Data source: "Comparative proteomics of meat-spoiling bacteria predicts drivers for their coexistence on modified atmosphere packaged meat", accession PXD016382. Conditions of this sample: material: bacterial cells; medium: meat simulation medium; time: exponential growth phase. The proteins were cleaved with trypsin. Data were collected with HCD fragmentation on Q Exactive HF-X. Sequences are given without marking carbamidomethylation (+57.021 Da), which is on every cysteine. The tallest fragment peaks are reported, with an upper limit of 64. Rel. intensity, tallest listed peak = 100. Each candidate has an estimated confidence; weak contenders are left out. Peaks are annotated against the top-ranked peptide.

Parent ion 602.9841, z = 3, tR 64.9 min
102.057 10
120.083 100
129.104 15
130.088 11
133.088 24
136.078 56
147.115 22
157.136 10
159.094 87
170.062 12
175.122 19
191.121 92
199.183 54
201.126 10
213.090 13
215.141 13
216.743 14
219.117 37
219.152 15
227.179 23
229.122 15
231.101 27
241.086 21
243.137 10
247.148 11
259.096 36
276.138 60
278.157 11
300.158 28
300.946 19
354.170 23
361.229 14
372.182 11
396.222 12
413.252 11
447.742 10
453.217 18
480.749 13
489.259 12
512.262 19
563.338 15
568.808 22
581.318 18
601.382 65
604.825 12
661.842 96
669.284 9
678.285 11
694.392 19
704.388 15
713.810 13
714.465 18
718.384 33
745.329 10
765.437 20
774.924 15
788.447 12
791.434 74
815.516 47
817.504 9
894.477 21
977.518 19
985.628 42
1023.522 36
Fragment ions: a1 (102.057), Y immonium (136.078), y1 (175.122), a2 (231.101), b2-H2O (241.086), b2 (259.096), int(IDA) (300.158), b3-H2O (354.170), b3 (372.182), y7^2+ (447.742), y3 (453.217), y8^2+ (512.262), y9^2+ (568.808), y4 (581.318), y11^2+ (661.842), y5 (694.392), y12^2+ (718.384), y6 (765.437), y13^2+ (774.924), y7 (894.477), y8 (1023.522)
First choice: EELIDAIEEALKYDR - confident, 99%
Modified residues: none | Bond coverage: 11 of 14 | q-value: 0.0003 | Precursor neutral mass: 1805.930 Da | Stretches of unproven order: D5-A6, Y13-D14
Further peaks fit a co-eluting peptide: AFGLTIPLMLK/2 at m/z 602.37, with y1 (147.115), b2 (219.117), b3 (276.138), y5 (601.382), y6 (714.465), y7 (815.516), y9 (985.628)